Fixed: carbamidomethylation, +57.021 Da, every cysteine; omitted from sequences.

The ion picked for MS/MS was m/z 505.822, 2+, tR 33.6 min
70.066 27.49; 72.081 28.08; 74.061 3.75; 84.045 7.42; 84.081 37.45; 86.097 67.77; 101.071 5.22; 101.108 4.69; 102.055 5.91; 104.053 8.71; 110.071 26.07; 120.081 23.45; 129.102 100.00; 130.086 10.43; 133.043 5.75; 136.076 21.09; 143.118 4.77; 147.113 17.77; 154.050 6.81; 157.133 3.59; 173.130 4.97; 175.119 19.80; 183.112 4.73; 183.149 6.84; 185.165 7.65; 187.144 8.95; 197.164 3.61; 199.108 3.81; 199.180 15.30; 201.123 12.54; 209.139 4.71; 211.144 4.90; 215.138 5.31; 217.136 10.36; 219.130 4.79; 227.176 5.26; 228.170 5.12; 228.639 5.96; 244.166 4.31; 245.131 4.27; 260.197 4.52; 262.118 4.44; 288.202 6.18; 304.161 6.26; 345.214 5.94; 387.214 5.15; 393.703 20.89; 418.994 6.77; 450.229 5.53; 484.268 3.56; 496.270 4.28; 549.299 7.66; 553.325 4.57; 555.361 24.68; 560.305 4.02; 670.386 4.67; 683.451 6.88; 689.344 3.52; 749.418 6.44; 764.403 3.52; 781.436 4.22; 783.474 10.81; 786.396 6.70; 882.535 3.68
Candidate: KVIDPVAIR
Est. probability: 0.99
PTMs: none
Chemical formula: C46H83N13O12
Explained intensity: 35%
Cleavages seen: 7 of 8
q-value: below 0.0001
Protein match: Bifunctional glutamate/proline--tRNA ligase (A0A7M7QFY7)
Measured neutral mass: 1009.629 Da
Order not shown by the fragments: V6-A7
Fragment assignments:
86.097 L/I immonium
84.081 K-NH3 immonium
72.081 V immonium
70.066 P immonium
555.361 y5
175.119 y1
783.474 y7
288.202 y2
228.170 b2
211.144 b2-NH3
101.108 a1
670.386 y6
553.325 b5
882.535 y8

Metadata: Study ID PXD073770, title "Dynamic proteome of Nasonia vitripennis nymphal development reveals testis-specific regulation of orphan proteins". The specimen is from Nasonia vitripennis. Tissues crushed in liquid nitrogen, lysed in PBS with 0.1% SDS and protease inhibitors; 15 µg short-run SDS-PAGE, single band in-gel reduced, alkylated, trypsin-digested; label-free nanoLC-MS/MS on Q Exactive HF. Enzyme: trypsin. Instrument = Q Exactive HF.